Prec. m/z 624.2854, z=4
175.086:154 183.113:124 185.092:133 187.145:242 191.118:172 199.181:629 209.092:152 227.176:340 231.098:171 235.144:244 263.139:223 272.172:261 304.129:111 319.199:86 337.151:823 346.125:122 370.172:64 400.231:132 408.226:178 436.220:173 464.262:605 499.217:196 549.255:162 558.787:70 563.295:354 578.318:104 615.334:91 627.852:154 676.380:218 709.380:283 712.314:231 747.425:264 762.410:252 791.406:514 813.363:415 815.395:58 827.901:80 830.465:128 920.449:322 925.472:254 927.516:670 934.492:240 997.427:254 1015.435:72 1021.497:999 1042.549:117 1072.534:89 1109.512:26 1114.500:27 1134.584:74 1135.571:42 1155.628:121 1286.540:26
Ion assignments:
319.199 → y3
549.255 → y5
712.314 → y6
813.363 → y7
1015.435 → y8
1114.500 → y9
1286.540 → y11
709.380 → b6
1109.512 → b10
997.427 → y8-18
499.217 → y8-18^2
191.118 → a2
Rank 1: AFKQYANDNGVDGVW[Oxidation]TYDDATK
How sure: 40%
Alternatives: none in contention

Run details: Taxonomy: Plasmodium falciparum 3D7. The sample: strain: 3D7. Peptides were produced with trypsin as the protease. Mass spectrometer: Q Exactive HF-X. Fragmentation method: HCD.